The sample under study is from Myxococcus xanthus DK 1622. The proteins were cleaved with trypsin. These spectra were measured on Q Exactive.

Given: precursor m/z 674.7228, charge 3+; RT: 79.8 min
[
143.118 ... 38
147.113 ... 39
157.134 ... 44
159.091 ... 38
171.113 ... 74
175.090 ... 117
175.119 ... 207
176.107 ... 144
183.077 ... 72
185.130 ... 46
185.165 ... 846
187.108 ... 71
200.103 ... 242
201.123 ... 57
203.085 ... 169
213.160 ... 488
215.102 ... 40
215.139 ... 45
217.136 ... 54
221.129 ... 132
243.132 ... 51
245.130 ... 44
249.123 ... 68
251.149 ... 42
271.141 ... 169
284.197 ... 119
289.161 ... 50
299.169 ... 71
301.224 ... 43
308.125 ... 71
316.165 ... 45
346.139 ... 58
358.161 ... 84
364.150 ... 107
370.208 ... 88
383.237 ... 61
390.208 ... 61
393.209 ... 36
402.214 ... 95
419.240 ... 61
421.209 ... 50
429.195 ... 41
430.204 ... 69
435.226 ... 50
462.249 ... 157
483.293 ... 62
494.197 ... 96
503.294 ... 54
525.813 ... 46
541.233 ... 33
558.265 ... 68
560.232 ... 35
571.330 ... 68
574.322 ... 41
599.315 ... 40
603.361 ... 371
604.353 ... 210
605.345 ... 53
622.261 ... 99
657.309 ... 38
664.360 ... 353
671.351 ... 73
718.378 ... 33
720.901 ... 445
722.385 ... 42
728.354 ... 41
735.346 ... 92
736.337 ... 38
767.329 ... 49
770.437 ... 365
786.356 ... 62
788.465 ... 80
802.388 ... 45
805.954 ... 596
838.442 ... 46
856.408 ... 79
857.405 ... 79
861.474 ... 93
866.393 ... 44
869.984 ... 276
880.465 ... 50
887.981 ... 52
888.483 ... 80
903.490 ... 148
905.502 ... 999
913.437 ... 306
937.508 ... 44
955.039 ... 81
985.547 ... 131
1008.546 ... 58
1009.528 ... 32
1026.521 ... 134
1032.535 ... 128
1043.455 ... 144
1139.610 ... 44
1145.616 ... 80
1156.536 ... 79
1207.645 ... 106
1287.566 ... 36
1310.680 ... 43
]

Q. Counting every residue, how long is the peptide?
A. The peptide is 19 residues long.

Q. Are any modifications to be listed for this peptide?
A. Negative.

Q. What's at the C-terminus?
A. R (arginine).

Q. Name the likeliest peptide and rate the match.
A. LVAQAVLGERPAVDLAPFR
Confidence in the match: 99%
Close rivals: n/a

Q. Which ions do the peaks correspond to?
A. 175.119 [y1], 419.240 [y3], 603.361 [y5], 985.547 [y9], 571.330 [y10++], 664.360 [y12++], 720.901 [y13++], 770.437 [y14++], 805.954 [y15++], 869.984 [y16++], 905.502 [y17++], 955.039 [y18++], 213.160 [b2], 284.197 [b3], 483.293 [b5], 402.214 [y3-NH3], 1310.680 [y12-NH3], 861.474 [y16-NH3++], 185.165 [a2], 143.118 [internal VA-CO], 157.134 [internal LA-CO], 171.113 [internal VA], 185.130 [internal LA], 187.108 [internal VD-CO], 200.103 [internal AQ], 215.102 [internal VD], 217.136 [internal PF-CO], 245.130 [internal PF], 271.141 [internal AQA], 299.169 [internal VAQ], 316.165 [internal APF], 370.208 [internal VAQA]
Probably co-isolated: FTDVISGYLLGGAETDHVK/3 at m/z 674.68, with 147.113 [y1], 249.123 [b2], 364.150 [b3], 383.237 [y3], 599.315 [y5], 728.354 [y6], 913.437 [y9], 1026.521 [y10], 1139.610 [y11]